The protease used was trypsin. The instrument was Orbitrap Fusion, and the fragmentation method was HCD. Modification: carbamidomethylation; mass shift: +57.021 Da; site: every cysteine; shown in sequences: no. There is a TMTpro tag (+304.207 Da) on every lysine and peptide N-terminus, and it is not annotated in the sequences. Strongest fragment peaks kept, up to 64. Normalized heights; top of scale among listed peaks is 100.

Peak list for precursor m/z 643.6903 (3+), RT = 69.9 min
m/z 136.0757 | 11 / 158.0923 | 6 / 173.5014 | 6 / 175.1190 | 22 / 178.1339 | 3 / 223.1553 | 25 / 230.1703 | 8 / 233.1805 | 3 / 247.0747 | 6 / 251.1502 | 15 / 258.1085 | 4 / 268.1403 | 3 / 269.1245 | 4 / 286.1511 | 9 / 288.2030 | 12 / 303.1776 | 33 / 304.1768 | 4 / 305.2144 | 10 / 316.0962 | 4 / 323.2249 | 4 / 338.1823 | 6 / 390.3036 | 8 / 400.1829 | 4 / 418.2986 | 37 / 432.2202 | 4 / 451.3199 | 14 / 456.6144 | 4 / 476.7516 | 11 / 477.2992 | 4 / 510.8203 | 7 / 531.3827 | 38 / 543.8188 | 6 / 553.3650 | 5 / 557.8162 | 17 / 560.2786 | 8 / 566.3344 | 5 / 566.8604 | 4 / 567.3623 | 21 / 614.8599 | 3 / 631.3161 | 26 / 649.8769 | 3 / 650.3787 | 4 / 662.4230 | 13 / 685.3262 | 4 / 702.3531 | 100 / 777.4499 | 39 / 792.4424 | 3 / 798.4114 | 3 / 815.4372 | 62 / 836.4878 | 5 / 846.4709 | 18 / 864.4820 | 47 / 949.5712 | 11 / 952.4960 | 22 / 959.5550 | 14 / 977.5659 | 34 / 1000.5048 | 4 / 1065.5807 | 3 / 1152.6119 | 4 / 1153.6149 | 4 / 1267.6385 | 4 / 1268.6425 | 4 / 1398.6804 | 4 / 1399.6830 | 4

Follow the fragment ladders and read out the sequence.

For precursor m/z 643.6903 and charge 3+: neutral mass 1928.049 Da.

The y ladder begins at 19.018 (water plus a proton) and is read from the C-terminus:
y1 175.1190: +156.1012 = R
y2 303.1776: +128.0586 = Q
y3 432.2202: +129.0426 = E
y4 560.2786: +128.0584 = Q
y5 631.3161: +71.0375 = A
y6 702.3531: +71.0370 = A
y7 815.4372: +113.0841 = L/I
y8 952.4960: +137.0588 = H
y9 1065.5807: +113.0847 = L/I
y10 1152.6119: +87.0312 = S
y11 1267.6385: +115.0266 = D
y12 1398.6804: +131.0419 = M
Whole peptide (MH+) minus the last y ion: 530.38 = a gap consistent with L/I + L/I, after taking off the terminal +304.21

b-ion ladder, read starting at the N-terminus, from a single proton (1.007):
b1 418.2986: +417.2913 = L/I with the terminal +304.21
b2 531.3827: +113.0841 = L/I
b3 662.4230: +131.0403 = M
b4 777.4499: +115.0269 = D
b5 864.4820: +87.0321 = S
b6 977.5659: +113.0839 = L/I

Result: LIMDSLHIAAQEQR, 1928.047 Da (calculated). The masses do not tell L from I, so that choice is not read from the ladders.

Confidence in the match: confident, 99%
Fragment annotation:
ion	m/z
y1	175.1190
y2	303.1776
y3	432.2202
y4	560.2786
y5	631.3161
y6	702.3531
y7	815.4372
y8	952.4960
y8++	476.7516
y9	1065.5807
y10	1152.6119
y11	1267.6385
y12	1398.6804
b1	418.2986
b2	531.3827
b3	662.4230
b4	777.4499
b5	864.4820
b6	977.5659
b7++	557.8162
b9++	649.8769
y1-NH3	158.0923
y2-NH3	286.1511
y6-NH3	685.3262
y7-NH3	798.4114
b5-H2O	846.4709
b6-H2O	959.5550
a1	390.3036
a5	836.4878
a6	949.5712
internal-LH-CO	223.1553
internal-MD	247.0747
internal-LH	251.1502
internal-QE	258.1085
internal-SLH	338.1823
internal-AAQE	400.1829
whole tag	305.2144
b9++ 13C	650.3787
y10 13C	1153.6149
y11 13C	1268.6425
y12 13C	1399.6830